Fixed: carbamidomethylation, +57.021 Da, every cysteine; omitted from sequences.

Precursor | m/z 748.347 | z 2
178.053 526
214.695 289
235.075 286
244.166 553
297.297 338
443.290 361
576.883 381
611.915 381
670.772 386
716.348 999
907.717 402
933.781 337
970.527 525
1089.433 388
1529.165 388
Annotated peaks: 235.075 = b2, 244.166 = y2, 716.348 = p-CH4SO++, 970.527 = y9
Leading candidate: SM(+15.99)M(+15.99)SGPQANTSKPK (about even, 60%)
Observed mass: 1494.679 Da

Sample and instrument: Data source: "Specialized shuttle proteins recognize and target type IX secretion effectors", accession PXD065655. Source species: Flavobacterium johnsoniae. Conditions of this sample: strain: CJ1827 (streptomycin-resistant derivative of ATCC 17061); material: cell lysate; medium: Casitone Yeast Extract (CYE); extract: anti-GFP co-immunoprecipitation after DSSO cross-linking. Digestion: trypsin. Instrument | Q Exactive Plus. The peak lists were processed by MaxQuant, which moves fragments of known charge to their 1+ m/z.